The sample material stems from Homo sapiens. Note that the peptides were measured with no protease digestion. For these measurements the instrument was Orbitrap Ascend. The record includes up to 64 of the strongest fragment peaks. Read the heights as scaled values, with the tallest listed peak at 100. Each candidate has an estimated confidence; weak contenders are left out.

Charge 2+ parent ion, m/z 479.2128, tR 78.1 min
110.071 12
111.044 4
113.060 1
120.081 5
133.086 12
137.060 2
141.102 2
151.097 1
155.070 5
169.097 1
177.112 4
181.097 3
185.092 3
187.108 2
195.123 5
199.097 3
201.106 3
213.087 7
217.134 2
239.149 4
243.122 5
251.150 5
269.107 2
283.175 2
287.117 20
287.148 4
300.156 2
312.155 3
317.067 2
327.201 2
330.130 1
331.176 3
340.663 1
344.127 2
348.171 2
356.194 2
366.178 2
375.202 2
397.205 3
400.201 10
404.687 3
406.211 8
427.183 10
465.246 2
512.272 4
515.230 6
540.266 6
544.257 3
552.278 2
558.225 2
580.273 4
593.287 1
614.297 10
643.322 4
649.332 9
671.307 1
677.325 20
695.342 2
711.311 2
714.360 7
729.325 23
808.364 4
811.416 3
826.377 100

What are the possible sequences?
MPDVDLHM
Reliability: 99%

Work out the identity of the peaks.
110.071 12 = Imm-H
111.044 4 = unassigned
113.060 1 = unassigned
120.081 5 = unassigned
133.086 12 = unassigned
137.060 2 = unassigned
141.102 2 = unassigned
151.097 1 = unassigned
155.070 5 = unassigned
169.097 1 = unassigned
177.112 4 = unassigned
181.097 3 = unassigned
185.092 3 = internal PD-CO
187.108 2 = unassigned
195.123 5 = unassigned
199.097 3 = unassigned
201.106 3 = a2+
213.087 7 = internal PD
217.134 2 = unassigned
239.149 4 = unassigned
243.122 5 = unassigned
251.150 5 = internal LH
269.107 2 = y2-H2O+
283.175 2 = unassigned
287.117 20 = y2+
287.148 4 = unassigned
300.156 2 = unassigned
312.155 3 = internal PDV
317.067 2 = unassigned
327.201 2 = unassigned
330.130 1 = internal DVD
331.176 3 = unassigned
340.663 1 = unassigned
344.127 2 = b3+
348.171 2 = unassigned
356.194 2 = unassigned
366.178 2 = internal DLH
375.202 2 = unassigned
397.205 3 = unassigned
400.201 10 = y3+
404.687 3 = b7++
406.211 8 = unassigned
427.183 10 = internal PDVD
465.246 2 = internal VDLH
512.272 4 = unassigned
515.230 6 = y4+
540.266 6 = internal PDVDL
544.257 3 = unassigned
552.278 2 = unassigned
558.225 2 = b5+
580.273 4 = unassigned
593.287 1 = unassigned
614.297 10 = y5+
643.322 4 = unassigned
649.332 9 = unassigned
671.307 1 = b6+
677.325 20 = internal PDVDLH
695.342 2 = unassigned
711.311 2 = y6-H2O+
714.360 7 = unassigned
729.325 23 = y6+
808.364 4 = b7+
811.416 3 = unassigned
826.377 100 = y7+
Apparently also in the isolation window: FPAVGMHSL (2+), giving 356.194 y3+; 544.257 y5+; 643.322 y6+; 714.360 y7+; 811.416 y8+